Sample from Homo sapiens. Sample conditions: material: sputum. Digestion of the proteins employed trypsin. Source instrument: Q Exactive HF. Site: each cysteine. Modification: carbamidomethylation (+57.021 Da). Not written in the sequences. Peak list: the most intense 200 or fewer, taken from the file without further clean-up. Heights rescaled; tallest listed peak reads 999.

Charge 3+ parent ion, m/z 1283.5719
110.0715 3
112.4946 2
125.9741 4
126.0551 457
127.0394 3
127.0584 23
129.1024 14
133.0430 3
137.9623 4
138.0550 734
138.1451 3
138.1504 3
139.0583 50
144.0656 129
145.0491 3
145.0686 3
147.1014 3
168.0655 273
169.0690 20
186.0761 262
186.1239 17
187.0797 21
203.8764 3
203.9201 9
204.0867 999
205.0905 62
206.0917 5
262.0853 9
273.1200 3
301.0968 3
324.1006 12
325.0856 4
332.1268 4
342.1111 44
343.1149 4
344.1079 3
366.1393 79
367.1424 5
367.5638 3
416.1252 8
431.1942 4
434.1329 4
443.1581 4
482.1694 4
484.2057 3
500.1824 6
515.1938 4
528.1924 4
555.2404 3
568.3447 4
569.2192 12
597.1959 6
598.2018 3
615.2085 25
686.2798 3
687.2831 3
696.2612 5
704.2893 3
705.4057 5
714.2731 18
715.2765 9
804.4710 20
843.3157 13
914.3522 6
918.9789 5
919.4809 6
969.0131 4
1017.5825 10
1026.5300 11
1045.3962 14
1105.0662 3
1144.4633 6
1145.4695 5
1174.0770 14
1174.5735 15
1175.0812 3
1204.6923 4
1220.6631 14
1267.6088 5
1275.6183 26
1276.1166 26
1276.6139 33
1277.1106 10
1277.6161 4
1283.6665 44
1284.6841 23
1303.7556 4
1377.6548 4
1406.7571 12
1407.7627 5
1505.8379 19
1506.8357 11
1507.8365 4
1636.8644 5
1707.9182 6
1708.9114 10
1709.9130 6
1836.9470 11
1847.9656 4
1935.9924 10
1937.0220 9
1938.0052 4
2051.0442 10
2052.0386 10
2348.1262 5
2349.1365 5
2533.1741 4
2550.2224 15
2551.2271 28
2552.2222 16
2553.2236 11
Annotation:
- y2, 342.11
- y5, 615.21
- y6, 714.27
- y7, 843.32
- y9, 1045.40
- b8, 804.47
- b10, 1017.58
- y2-H2O, 324.10
- y4-H2O, 482.17
- ox HexNAc fragment, 138.06
- ox HexNAc fragment, 144.07
- ox HexNAc-2H2O, 168.07
- ox HexNAc-H2O, 186.08
- ox HexNAc, 204.09
- ox HexHexNAc, 366.14
- Y0²⁺, 1174.08
- Y1²⁺, 1275.62
- Y1, 2550.22
- int GK, 186.12
- int TC, 262.09
- int MAE, 332.13
- int VMAE, 431.19
- int DGTC, 434.13
- imm. C(cam), 133.04
- ox HexNAc fragment+i, 139.06
- ox HexNAc fragment+i, 145.07
- ox HexNAc-2H2O+i, 169.07
- ox HexNAc-H2O+i, 187.08
- ox HexNAc+i, 205.09
- ox HexNAc+2i, 206.09
- y2+i, 343.11
- ox HexHexNAc+i, 367.14
- y6+i, 715.28
- Y0²⁺+i, 1174.57
- Y0²⁺+2i, 1175.08
- Y1²⁺+i, 1276.12
- Y1²⁺+2i, 1276.61
- Y1²⁺+3i, 1277.11
- Y1+i, 2551.23
- Y1+2i, 2552.22
- Y1+3i, 2553.22
First choice: LAGKPTHVN(+1501.56)VSVVMAEVDGTCY
Estimated probability: 90%
Next best: none in contention
PTMs: an N-glycan of composition HexNAc5Hex3 on N9
Elemental formula: C159H258N32O73S2
Calculated monoisotopic mass: 3847.6901 Da
Explained intensity: 77%
Bonds covered: 7 of 21
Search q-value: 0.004
Protein match: Isoform 1 of Immunoglobulin heavy constant alpha 1 (IGHA1, P01876-1)
Protein's organism: Homo sapiens
Neutral mass: 3847.694 Da
Residues whose order the peaks leave open: L1-V8, N9-V10, S11-V13, M14-A15, D18-T20, C21-Y22